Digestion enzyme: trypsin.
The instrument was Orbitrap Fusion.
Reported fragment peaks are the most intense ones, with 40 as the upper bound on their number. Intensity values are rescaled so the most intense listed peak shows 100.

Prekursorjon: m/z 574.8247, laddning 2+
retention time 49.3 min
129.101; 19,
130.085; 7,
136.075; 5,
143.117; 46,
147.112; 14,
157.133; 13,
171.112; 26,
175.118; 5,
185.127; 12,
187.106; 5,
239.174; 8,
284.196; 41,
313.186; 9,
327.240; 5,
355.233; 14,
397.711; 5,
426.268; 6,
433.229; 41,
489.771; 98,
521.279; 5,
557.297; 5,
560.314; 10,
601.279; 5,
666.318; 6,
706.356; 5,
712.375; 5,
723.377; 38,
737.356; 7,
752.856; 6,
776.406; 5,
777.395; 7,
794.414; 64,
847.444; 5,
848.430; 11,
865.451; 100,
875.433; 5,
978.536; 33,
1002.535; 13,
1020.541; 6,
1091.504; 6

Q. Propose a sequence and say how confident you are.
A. GIIAAYRQEK
Estimated confidence: 99%

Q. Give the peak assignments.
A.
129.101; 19 y1-H2O,
130.085; 7 y1-NH3,
136.075; 5 immonium Y,
143.117; 46 a2,
147.112; 14 y1,
157.133; 13 int. IA-CO,
171.112; 26 b2,
175.118; 5 ?,
185.127; 12 int. IA,
187.106; 5 ?,
239.174; 8 ?,
284.196; 41 b3,
313.186; 9 ?,
327.240; 5 a4,
355.233; 14 b4,
397.711; 5 y6++,
426.268; 6 b5,
433.229; 41 y7++,
489.771; 98 y8++,
521.279; 5 ?,
557.297; 5 ?,
560.314; 10 y4,
601.279; 5 ?,
666.318; 6 ?,
706.356; 5 y5-NH3,
712.375; 5 ?,
723.377; 38 y5,
737.356; 7 ?,
752.856; 6 ?,
776.406; 5 y6-H2O,
777.395; 7 y6-NH3,
794.414; 64 y6,
847.444; 5 y7-H2O,
848.430; 11 y7-NH3,
865.451; 100 y7,
875.433; 5 ?,
978.536; 33 y8,
1002.535; 13 b9,
1020.541; 6 ?,
1091.504; 6 ?

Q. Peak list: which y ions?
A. y1, y4, y5, y6, y7 and y8.

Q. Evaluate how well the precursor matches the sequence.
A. Expected m/z 574.8248; deviation -0.1 ppm.

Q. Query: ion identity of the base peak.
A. The ion at m/z 865.451 is y7, corresponding to the last 7 residues (AAYRQEK), charge 1+.

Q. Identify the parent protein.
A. Orotidine 5'-phosphate decarboxylase (pyrF, C0D4A9, [Clostridium] asparagiforme), residues 268 to 277.